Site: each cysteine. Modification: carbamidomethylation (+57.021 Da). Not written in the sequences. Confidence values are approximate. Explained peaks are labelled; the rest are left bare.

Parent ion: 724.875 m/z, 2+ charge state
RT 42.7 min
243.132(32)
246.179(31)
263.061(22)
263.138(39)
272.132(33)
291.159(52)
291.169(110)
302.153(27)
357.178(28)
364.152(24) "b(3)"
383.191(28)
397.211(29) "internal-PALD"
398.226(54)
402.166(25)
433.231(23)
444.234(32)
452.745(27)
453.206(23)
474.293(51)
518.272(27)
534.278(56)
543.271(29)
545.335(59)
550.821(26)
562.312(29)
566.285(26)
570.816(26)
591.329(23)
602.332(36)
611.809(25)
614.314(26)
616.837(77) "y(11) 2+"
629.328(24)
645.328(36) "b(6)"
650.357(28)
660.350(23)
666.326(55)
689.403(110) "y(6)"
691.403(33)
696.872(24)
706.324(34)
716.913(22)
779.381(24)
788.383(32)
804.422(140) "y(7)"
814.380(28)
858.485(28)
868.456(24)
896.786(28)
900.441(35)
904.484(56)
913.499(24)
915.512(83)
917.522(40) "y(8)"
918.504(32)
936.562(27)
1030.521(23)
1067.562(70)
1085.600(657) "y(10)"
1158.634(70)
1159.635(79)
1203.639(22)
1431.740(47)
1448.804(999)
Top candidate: SEFPALDPNFLAK - 90%
Modifications: none
Monoisotopic mass: 1447.7347 Da
Intensity explained: 27%
Backbone bonds with an ion: 5 of 12
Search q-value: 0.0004
From protein: NADPH-dependent FMN reductase ArsH (CCNA_01574, A0A0H3C6Z4)
Precursor neutral mass: 1447.735 Da

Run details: The material is from Caulobacter vibrioides NA1000. Enzymatic digestion was performed using trypsin. These spectra were measured on timsTOF Pro.